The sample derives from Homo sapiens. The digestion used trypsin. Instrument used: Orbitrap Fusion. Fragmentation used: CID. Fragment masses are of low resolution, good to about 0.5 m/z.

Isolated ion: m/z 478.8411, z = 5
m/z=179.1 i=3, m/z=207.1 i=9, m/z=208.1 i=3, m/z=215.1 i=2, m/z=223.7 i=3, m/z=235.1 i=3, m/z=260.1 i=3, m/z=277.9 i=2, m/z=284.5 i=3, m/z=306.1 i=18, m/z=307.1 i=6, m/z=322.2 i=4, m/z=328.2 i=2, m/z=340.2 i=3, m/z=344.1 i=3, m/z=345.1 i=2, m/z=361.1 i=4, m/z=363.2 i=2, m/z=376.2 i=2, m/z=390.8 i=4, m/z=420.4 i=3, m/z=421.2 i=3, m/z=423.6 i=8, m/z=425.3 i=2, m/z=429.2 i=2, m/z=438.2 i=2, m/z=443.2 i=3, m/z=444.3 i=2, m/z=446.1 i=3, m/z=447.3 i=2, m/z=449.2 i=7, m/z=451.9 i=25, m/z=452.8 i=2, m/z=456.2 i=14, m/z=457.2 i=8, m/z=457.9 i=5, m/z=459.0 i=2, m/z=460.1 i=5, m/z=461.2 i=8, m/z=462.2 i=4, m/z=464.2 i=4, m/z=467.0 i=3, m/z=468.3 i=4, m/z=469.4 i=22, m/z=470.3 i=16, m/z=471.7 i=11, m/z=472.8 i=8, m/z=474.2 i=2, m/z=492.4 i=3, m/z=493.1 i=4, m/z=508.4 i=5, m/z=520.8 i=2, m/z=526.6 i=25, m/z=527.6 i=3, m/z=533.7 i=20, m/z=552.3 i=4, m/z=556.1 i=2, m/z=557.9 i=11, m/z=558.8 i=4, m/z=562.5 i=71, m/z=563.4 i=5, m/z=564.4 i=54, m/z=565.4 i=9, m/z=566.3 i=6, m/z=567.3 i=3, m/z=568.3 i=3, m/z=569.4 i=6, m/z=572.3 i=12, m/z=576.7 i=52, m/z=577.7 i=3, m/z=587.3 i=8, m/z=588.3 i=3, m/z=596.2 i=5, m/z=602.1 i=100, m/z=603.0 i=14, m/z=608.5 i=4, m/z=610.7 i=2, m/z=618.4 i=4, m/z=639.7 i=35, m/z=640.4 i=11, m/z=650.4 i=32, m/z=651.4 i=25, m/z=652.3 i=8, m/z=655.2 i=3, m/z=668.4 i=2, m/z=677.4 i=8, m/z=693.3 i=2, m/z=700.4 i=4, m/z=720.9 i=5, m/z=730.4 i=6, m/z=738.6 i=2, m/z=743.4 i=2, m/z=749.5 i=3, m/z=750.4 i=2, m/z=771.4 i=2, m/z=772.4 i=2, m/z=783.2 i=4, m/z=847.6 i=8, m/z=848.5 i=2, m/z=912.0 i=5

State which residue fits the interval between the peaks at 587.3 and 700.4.
Measured gap 113.1 versus residue mass 113.1: a match to leucine or isoleucine (L/I).

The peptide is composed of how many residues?
Peptide length = 21 residues.

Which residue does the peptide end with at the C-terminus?
The residue is arginine (R).

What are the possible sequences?
SGDTLLLLHHGDFSAEEVFHR[+10.0083] - 99%

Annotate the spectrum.
m/z 260.1: b3
m/z 322.2: y2
m/z 361.1: b4
m/z 456.2: b5-18
m/z 469.4: y3
m/z 526.6: y13^3+
m/z 564.4: y14^3+
m/z 568.3: y4
m/z 587.3: b6
m/z 588.3: b6 iso1
m/z 602.1: y15^3+
m/z 639.7: y16^3+
m/z 677.4: y17^3+
m/z 700.4: b7
m/z 847.6: b16^2+

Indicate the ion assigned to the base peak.
m/z 602.1, ion y15^3+, the last 15 residues (LLHHGDFSAEEVFHR), charge 3+.

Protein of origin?
Transmembrane protein 43 (TMEM43, Q9BTV4), residues 279 to 299.

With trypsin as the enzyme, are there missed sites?
No missed cleavages.

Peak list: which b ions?
b3, b4, b6, b7 and b16.